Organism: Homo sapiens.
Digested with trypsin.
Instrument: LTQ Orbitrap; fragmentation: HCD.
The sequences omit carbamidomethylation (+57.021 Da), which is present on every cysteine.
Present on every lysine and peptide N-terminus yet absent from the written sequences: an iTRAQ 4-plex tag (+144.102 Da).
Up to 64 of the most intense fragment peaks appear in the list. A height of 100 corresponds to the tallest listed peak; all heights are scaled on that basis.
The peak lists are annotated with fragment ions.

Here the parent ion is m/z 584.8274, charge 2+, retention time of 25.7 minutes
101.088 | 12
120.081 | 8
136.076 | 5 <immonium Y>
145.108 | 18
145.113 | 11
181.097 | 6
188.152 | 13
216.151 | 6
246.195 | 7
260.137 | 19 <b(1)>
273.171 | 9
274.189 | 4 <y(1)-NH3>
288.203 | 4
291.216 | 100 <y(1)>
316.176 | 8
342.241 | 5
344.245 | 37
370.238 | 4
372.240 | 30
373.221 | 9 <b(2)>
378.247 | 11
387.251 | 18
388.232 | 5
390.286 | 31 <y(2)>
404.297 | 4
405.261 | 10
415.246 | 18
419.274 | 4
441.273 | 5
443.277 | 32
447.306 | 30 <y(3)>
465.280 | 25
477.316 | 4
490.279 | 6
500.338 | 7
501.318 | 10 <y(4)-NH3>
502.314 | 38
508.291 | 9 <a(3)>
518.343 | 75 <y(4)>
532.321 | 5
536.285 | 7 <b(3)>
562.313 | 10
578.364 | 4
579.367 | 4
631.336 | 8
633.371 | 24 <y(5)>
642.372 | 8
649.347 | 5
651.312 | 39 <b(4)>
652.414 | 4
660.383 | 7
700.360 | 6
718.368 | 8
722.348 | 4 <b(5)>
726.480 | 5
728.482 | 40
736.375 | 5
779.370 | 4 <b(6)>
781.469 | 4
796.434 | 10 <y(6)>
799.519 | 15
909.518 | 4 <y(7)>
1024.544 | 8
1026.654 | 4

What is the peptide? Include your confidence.
DLYDAGVK
Reliability: 99%

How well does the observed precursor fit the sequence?
Computed m/z 584.8262, giving +2.0 ppm error.

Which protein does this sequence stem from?
Annexin A2 (ANXA2, P07355), residues 197 to 204 (shared; other genes: 1).

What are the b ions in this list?
b1, b2, b3, b4, b5 and b6.